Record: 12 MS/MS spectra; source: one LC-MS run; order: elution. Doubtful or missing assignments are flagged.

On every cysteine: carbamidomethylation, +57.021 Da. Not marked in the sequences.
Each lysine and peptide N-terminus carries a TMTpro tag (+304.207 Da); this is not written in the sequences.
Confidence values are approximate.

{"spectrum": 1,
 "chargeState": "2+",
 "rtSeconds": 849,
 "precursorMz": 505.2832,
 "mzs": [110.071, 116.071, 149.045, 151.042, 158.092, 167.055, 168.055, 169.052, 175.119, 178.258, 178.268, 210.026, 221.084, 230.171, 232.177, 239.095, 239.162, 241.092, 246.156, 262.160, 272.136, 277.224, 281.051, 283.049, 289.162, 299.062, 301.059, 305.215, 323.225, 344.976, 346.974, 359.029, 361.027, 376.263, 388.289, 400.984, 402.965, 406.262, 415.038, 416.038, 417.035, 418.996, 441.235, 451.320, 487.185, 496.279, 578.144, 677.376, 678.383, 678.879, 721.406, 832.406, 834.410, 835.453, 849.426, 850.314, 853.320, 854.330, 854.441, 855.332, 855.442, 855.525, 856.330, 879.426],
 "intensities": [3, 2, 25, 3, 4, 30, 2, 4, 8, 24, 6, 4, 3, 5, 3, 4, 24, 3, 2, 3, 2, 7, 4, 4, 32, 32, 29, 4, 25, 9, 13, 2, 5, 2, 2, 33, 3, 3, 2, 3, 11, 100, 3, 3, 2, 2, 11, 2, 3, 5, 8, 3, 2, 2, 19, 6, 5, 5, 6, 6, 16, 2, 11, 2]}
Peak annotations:
mz,ion
175.119,y_1
289.162,y_3
406.262,b_1
721.406,b_4
835.453,b_6
158.092,y_1-NH3
272.136,y_3-NH3
496.279,precursor-H2O++
305.215,intact tag
Proposed sequence: TLSDGGR (more likely than not)

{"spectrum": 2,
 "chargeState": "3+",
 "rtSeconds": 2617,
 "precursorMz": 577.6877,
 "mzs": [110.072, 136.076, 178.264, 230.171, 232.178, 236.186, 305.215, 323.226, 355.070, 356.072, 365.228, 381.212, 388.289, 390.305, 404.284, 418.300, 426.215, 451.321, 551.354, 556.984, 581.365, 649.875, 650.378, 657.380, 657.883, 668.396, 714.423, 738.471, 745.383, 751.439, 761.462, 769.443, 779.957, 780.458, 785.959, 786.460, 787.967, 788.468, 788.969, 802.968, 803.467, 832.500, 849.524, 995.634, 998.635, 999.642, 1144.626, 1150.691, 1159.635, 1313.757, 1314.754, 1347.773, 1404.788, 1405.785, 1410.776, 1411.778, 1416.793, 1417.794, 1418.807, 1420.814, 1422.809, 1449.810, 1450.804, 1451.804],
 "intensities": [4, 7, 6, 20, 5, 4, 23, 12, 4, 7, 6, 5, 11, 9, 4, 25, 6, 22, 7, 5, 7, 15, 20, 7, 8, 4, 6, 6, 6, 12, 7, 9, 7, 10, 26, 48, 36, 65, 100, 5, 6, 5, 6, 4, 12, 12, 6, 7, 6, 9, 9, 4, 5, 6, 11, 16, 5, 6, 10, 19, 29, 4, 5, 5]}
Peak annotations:
mz,ion
451.321,y_1
849.524,y_5
1150.691,y_8
1313.757,y_9
657.380,y_9++
418.300,b_1
581.365,b_2
668.396,b_3
769.443,b_4
761.462,y_4-NH3
832.500,y_5-NH3
751.439,b_4-H2O
390.305,a_1
136.076,immonium Y
305.215,intact tag
657.883,y_9++ M+1
1314.754,y_9 M+1
Proposed sequence: IYSTLAGNRK (almost certain)

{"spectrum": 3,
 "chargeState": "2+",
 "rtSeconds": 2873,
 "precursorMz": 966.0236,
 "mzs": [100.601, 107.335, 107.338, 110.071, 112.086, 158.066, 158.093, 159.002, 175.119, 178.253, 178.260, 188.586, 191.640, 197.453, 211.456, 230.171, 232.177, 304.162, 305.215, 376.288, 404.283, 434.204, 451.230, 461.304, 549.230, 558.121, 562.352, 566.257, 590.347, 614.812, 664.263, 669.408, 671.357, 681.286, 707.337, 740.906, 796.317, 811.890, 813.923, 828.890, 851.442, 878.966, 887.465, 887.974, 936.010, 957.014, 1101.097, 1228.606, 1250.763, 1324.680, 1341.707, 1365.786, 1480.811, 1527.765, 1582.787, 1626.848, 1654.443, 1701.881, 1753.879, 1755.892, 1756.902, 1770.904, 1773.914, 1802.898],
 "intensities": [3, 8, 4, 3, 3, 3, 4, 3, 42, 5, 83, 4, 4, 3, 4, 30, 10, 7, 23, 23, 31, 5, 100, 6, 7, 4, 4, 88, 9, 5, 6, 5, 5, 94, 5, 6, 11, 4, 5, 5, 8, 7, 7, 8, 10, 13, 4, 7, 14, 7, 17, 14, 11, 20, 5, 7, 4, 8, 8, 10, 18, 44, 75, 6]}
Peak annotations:
mz,ion
175.119,y_1
304.162,y_2
451.230,y_3
566.257,y_4
681.286,y_5
796.317,y_6
1228.606,y_7
614.812,y_7++
1341.707,y_8
671.357,y_8++
1527.765,y_10
404.283,b_1
461.304,b_2
590.347,b_3
1250.763,b_6
1365.786,b_7
1480.811,b_8
740.906,b_8++
878.966,b_10++
158.093,y_1-NH3
434.204,y_3-NH3
549.230,y_4-NH3
664.263,y_5-NH3
1324.680,y_8-NH3
376.288,a_1
562.352,a_3
957.014,precursor-H2O++
112.086,immonium R-NH3
305.215,intact tag
Proposed sequence: VGELKDDDFER (almost certain)

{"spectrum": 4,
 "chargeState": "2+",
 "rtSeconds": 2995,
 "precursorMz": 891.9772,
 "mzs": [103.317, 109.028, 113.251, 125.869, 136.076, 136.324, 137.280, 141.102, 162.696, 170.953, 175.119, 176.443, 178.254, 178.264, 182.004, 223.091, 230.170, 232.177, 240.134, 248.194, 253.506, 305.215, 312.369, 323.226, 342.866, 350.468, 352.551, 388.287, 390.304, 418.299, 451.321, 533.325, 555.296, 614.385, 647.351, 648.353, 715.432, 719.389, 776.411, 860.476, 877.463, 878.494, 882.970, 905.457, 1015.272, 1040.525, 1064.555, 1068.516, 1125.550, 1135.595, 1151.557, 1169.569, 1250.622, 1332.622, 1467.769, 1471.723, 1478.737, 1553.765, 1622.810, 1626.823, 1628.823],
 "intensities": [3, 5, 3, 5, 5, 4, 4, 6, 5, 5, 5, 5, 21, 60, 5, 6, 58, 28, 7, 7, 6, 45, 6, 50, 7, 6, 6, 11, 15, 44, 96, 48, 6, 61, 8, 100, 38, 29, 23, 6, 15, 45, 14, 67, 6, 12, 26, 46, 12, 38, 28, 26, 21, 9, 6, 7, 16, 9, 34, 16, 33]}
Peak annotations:
mz,ion
451.321,y_1
614.385,y_2
715.432,y_3
878.494,y_4
1064.555,y_6
1135.595,y_7
1250.622,y_8
418.299,b_1
533.325,b_2
648.353,b_3
719.389,b_4
776.411,b_5
905.457,b_6
1068.516,b_7
1169.569,b_8
1332.622,b_9
860.476,y_4-H2O
1151.557,b_8-H2O
390.304,a_1
877.463,a_6
1040.525,a_7
882.970,precursor-H2O++
136.076,immonium Y
305.215,intact tag
Proposed sequence: LDDAGEYTYK (almost certain)

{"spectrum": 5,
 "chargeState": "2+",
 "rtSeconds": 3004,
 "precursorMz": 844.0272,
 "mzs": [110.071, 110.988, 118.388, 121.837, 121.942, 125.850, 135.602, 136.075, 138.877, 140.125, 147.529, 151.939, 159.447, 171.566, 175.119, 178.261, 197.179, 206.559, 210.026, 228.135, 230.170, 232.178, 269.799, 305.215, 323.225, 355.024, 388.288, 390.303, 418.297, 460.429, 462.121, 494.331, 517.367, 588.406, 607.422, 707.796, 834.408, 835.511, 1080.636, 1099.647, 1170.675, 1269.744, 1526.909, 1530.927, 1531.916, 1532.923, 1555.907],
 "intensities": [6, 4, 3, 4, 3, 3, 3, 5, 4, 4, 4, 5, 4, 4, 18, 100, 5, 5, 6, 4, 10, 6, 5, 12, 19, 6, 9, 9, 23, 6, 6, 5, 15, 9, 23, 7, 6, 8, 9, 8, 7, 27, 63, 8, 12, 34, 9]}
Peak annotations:
mz,ion
175.119,y_1
607.422,y_2
1099.647,y_6
1170.675,y_7
1269.744,y_8
418.297,b_1
517.367,b_2
588.406,b_3
1080.636,b_7
390.303,a_1
835.511,precursor-NH3++
136.075,immonium Y
305.215,intact tag
Proposed sequence: IVAYSIEKR (almost certain)

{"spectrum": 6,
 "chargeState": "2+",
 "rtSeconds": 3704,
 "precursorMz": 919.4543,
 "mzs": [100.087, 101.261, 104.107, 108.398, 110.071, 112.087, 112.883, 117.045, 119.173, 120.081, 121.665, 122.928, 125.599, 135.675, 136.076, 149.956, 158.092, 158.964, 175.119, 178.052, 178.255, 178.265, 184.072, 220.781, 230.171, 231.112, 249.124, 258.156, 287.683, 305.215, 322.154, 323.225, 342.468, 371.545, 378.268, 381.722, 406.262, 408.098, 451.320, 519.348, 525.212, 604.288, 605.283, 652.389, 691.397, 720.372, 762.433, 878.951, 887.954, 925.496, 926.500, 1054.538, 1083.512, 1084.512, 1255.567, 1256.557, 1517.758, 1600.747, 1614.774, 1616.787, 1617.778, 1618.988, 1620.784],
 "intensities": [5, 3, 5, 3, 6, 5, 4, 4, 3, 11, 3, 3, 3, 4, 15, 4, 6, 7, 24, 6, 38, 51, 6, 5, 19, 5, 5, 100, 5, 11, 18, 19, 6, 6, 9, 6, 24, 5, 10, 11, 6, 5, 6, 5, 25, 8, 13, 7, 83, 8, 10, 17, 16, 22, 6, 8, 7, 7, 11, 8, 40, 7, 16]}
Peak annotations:
mz,ion
175.119,y_1
322.154,y_2
406.262,b_1
519.348,b_2
691.397,b_4
762.433,b_5
925.496,b_6
1054.538,b_7
158.092,y_1-NH3
258.156,y_2-CH4SO
720.372,y_6-CH4SO
1083.512,y_9-CH4SO
1255.567,y_11-CH4SO
378.268,a_1
112.087,immonium R-NH3
120.081,immonium F
136.076,immonium Y
305.215,intact tag
Proposed sequence: TLGDAYEFTVDM[Oxidation]R (almost certain)

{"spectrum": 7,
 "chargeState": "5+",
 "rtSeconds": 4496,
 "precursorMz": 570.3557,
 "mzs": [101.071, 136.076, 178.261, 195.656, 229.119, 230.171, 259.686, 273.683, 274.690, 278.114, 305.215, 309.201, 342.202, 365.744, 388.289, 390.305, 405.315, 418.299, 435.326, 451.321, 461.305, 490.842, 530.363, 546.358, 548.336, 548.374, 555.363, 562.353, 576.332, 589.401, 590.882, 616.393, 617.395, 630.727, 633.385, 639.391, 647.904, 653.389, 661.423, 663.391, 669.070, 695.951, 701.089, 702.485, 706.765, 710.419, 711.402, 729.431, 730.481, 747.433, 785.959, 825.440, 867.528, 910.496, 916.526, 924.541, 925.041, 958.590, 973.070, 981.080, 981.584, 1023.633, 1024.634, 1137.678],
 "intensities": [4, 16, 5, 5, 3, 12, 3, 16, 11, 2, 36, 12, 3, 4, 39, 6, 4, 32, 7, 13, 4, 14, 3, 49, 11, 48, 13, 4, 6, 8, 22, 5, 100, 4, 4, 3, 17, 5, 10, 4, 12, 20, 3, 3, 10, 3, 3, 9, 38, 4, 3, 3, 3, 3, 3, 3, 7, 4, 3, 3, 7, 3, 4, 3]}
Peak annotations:
mz,ion
451.321,y_1
548.374,y_2
274.690,y_2++
490.842,y_3++
555.363,y_4++
590.882,y_5++
647.904,y_6++
729.431,y_7++
630.727,y_8+++
669.070,y_9+++
706.765,y_10+++
418.299,b_1
546.358,b_2
617.395,b_3
730.481,b_4
958.590,b_6
695.951,b_7++
530.363,y_2-H2O
639.391,y_6-NH3++
390.305,a_1
589.401,a_3
702.485,a_4
229.119,int(LD)
278.114,int(YN)
342.202,int(LLD)
548.336,int(DK)
562.353,int(EK)
661.423,int(LDK)
710.419,int(KYN)
711.402,int(DKY)
747.433,int(NAEK)
825.440,int(DKYN)
101.071,immonium Q
136.076,immonium Y
305.215,intact tag
Proposed sequence: IQALLDKYNAEKPK (almost certain)

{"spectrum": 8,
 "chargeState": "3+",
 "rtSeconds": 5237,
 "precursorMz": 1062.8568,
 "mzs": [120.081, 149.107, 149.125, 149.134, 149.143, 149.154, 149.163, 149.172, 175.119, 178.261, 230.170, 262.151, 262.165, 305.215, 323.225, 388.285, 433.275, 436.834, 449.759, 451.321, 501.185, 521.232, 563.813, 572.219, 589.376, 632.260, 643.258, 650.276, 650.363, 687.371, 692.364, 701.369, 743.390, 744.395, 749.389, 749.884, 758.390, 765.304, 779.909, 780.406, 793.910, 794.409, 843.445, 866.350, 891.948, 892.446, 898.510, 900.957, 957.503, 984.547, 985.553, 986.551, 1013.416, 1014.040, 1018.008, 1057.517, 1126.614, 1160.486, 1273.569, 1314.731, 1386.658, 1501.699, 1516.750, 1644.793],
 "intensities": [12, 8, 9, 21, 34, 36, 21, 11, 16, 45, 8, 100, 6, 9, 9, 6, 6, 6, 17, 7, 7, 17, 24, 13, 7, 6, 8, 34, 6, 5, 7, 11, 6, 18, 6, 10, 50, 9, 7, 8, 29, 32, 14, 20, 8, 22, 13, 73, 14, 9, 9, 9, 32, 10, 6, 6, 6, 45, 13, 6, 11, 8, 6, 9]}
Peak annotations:
mz,ion
175.119,y_1
262.151,y_2
521.232,y_5
650.276,y_6
765.304,y_7
866.350,y_8
1013.416,y_9
1160.486,y_10
1273.569,y_11
1386.658,y_12
1501.699,y_13
433.275,b_1
589.376,b_2
898.510,b_5
449.759,b_5++
1126.614,b_7
563.813,b_7++
701.369,b_10++
758.390,b_11++
793.910,b_12++
843.445,b_13++
900.957,b_14++
957.503,b_15++
1014.040,b_16++
632.260,y_6-H2O
692.364,b_10-H2O++
749.389,b_11-H2O++
749.884,b_11-NH3++
891.948,b_14-H2O++
892.446,b_14-NH3++
120.081,immonium F
305.215,intact tag
794.409,b_12++ M+1
Proposed sequence: QRPPDLDTSSNAVDLLFFTDESGDSR (almost certain)

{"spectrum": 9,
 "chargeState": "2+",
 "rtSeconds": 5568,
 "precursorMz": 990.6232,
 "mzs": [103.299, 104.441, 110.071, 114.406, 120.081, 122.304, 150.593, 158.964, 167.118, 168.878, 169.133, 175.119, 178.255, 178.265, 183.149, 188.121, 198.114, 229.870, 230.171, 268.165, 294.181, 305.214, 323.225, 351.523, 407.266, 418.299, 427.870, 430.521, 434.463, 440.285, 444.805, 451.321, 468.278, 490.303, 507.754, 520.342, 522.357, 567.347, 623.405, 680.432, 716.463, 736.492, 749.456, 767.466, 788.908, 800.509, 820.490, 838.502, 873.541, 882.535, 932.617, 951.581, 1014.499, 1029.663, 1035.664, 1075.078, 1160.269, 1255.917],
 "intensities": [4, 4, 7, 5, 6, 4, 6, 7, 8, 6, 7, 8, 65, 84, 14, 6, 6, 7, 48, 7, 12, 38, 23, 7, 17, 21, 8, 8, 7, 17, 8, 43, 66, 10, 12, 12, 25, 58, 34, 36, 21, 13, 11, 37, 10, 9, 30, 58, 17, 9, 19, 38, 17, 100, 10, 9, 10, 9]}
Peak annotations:
mz,ion
451.321,y_1
522.357,y_2
623.405,y_3
736.492,y_4
932.617,y_6
1029.663,y_7
468.278,b_1
567.347,b_2
680.432,b_3
767.466,b_4
838.502,b_5
951.581,b_6
749.456,b_4-H2O
820.490,b_5-H2O
440.285,a_1
294.181,int(PPV)
407.266,int(IPPV)
305.214,intact tag
Proposed sequence: YVISAIPPVLTAK (almost certain)

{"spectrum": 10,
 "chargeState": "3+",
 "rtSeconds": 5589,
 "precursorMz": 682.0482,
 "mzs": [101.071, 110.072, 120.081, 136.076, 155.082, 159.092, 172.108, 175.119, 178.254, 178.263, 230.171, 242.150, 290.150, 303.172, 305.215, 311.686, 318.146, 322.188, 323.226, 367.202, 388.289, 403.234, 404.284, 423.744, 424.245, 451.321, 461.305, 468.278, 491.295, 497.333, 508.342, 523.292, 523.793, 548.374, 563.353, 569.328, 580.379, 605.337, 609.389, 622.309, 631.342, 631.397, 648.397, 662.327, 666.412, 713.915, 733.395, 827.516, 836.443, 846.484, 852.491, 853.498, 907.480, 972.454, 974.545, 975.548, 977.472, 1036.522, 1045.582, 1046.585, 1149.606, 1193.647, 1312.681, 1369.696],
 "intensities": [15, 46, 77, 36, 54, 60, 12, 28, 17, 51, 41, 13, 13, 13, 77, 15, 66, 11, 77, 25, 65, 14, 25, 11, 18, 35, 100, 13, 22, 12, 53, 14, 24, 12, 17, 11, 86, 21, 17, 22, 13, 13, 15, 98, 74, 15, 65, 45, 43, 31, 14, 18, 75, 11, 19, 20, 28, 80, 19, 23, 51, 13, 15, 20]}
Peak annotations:
mz,ion
451.321,y_1
508.342,y_2
609.389,y_3
666.412,y_4
852.491,y_5
491.295,b_1
605.337,b_2
733.395,b_3
846.484,b_4
974.545,b_5
1045.582,b_6
648.397,y_4-H2O
101.071,immonium Q
120.081,immonium F
159.092,immonium W
305.215,intact tag
975.548,b_5 M+1
1046.585,b_6 M+1
Proposed sequence: WNQLQAFWGTGK (almost certain)

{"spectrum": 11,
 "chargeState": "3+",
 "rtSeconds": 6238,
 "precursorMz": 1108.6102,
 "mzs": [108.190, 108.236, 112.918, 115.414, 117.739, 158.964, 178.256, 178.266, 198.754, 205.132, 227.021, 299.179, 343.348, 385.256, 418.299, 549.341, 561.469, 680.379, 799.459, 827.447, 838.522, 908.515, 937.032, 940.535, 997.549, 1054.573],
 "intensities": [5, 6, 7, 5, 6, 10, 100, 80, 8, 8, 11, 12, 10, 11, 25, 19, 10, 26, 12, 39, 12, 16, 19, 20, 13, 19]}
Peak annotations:
mz,ion
385.256,y_3
908.515,y_14++
937.032,y_15++
418.299,b_1
549.341,b_2
680.379,b_3
827.447,b_4
940.535,b_5
997.549,b_6
1054.573,b_7
Proposed sequence: IMMFIGGPATQGPGMVVGDELKTPIR (highly likely)

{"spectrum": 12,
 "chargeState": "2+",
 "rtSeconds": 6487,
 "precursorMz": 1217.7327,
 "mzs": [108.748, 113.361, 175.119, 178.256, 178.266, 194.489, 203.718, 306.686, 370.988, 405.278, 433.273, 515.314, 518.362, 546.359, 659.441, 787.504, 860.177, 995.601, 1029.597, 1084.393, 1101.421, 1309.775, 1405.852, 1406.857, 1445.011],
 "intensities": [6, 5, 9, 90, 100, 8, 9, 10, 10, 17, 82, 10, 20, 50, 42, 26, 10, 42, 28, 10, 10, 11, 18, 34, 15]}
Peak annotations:
mz,ion
175.119,y_1
995.601,y_9
1405.852,y_13
433.273,b_1
546.359,b_2
659.441,b_3
787.504,b_4
1029.597,b_6
405.278,a_1
518.362,a_2
Proposed sequence: QIIQQNPSLLPALLQQIGR (highly likely)

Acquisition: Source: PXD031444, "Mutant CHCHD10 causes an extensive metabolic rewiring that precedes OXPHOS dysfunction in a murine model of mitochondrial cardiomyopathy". The sample was prepared from Mus musculus. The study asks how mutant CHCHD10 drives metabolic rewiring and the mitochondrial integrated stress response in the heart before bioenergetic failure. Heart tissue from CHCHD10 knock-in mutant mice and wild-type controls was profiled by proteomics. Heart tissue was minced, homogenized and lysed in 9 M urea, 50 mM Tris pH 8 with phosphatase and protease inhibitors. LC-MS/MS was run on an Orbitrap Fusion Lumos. Sample details: material: heart. Digested with trypsin. Instrument: Orbitrap Fusion Lumos; fragmentation: HCD.